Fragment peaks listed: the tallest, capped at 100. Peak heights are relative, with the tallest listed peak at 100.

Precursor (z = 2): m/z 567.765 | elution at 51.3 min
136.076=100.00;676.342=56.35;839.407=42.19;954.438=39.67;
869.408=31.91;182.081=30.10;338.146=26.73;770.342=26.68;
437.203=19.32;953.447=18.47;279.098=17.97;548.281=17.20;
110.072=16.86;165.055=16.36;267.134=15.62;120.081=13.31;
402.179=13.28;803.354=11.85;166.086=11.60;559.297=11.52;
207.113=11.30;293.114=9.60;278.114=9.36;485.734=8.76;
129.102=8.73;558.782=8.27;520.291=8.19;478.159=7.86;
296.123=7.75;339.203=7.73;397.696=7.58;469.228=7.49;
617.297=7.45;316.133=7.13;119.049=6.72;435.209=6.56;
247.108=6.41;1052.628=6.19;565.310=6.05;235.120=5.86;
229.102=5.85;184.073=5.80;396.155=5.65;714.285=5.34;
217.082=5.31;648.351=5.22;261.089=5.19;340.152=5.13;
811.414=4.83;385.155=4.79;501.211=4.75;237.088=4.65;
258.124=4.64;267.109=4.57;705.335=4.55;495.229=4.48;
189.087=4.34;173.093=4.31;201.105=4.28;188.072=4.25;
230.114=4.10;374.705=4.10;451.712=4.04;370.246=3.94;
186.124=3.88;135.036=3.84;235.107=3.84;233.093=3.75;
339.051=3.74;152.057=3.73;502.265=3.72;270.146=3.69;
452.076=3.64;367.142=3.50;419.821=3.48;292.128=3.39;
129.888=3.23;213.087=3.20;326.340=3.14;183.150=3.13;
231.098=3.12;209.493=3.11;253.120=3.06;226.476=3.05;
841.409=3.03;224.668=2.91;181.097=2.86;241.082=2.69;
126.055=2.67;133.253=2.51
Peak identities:
110.072	H immonium
136.076	Y immonium
173.093	a2
182.081	y1
278.114	y2-H2O
279.098	y2-NH3
296.123	y2
338.146	b3
339.203	internal PLQ
502.265	internal PLQY
520.291	a5
548.281	b5
648.351	a6
676.342	b6
811.414	a7
839.407	b7
953.447	b8
Rank 1: AEHPLQYNY
Confidence: 99%
Calculated monoisotopic mass: 1133.5142 Da; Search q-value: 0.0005; From protein: Eukaryotic translation initiation factor 4E type 2 (EIF4E2, O60573); Protein's organism: Homo sapiens

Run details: Taxon: Homo sapiens. The sample: material: primary tumor tissue (sigmoid colon); clinical group: colon adenocarcinoma; extract: HLA class I peptides (W6/32 immunoprecipitation). A protease was not used on the sample before the peptides were measured. What were the spectra measured on? Orbitrap Ascend.